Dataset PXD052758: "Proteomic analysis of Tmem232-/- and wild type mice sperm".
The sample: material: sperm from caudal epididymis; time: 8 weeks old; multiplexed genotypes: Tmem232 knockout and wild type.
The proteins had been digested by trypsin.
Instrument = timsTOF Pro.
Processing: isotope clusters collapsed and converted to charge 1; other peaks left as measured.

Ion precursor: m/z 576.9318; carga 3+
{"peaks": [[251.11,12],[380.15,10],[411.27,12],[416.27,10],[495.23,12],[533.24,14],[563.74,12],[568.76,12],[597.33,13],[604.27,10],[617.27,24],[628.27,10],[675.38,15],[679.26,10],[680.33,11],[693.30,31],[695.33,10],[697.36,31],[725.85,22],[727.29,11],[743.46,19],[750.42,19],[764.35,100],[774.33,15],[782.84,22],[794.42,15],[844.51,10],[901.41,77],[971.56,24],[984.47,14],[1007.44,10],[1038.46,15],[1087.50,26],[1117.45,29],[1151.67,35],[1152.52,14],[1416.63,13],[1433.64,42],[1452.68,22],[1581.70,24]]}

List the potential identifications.
FMNLANHHAMWNSR (prob. 0.99)

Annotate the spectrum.
- 693.30: y(5)
- 764.35: y(6)
- 901.41: y(7)
- 1038.46: y(8)
- 1152.52: y(9)
- 725.85: y(12)++
- 1581.70: y(13)
- 1433.64: y(12)-NH3
- 782.84: y(13)-NH3++

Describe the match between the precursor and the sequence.
Calc. m/z 576.9330, error -2.2 ppm.

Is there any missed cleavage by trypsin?
The peptide contains none.